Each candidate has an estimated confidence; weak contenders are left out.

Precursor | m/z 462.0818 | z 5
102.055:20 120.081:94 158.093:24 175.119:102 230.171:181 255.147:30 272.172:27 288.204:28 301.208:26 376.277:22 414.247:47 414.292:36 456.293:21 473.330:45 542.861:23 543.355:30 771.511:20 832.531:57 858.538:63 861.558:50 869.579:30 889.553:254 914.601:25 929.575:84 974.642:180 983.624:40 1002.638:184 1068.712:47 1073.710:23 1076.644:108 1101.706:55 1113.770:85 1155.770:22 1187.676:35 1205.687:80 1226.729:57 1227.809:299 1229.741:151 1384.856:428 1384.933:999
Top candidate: (+229.16)-STGK(+229.16)GIVEFASK(+229.16)PAAR (99%)
PTMs: a TMT 6/10/11-plex tag on the N-terminus, a TMT 6/10/11-plex tag on K4 and a TMT 6/10/11-plex tag on K12 | Calculated mass: 2305.3727 Da | Error: -0.0 ppm | Intensity explained: 40% | Source protein: Splicing factor, proline- and glutamine-rich (SFPQ, P23246) | Organism: Homo sapiens | Stretches of unproven order: S1-K4, P13-A15
Fragment matches:
* 102.06 = imm E
* 120.08 = imm F
* 158.09 = y1-NH3
* 175.12 = y1
* 230.17 = cleaved tag
* 414.25 = y4
* 771.51 = y5
* 832.53 = b4
* 858.54 = y6
* 861.56 = a5
* 889.55 = b5
* 929.58 = y7
* 974.64 = a6
* 1002.64 = b6
* 1073.71 = a7
* 1076.64 = y8
* 1101.71 = b7
* 1187.68 = y9-H2O
* 1205.69 = y9

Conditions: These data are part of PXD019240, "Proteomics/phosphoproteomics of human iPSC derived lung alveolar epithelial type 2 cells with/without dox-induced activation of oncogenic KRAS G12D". The sample was taken from Homo sapiens. Sample details: strain: iPSC line with NKX2-1 GFP and SFTPC tdTomato reporters; material: iPSC-derived alveolar epithelial type 2 cells; genotype: doxycycline-inducible KRAS G12D in AAVS1; extract: whole proteome; tmt mix: doxycycline vs vehicle. Protease used: trypsin. The mass spectrometer used for acquisition was Q Exactive HF-X. Multiply charged fragments may be listed at their singly charged m/z, since the data were charge-deconvoluted.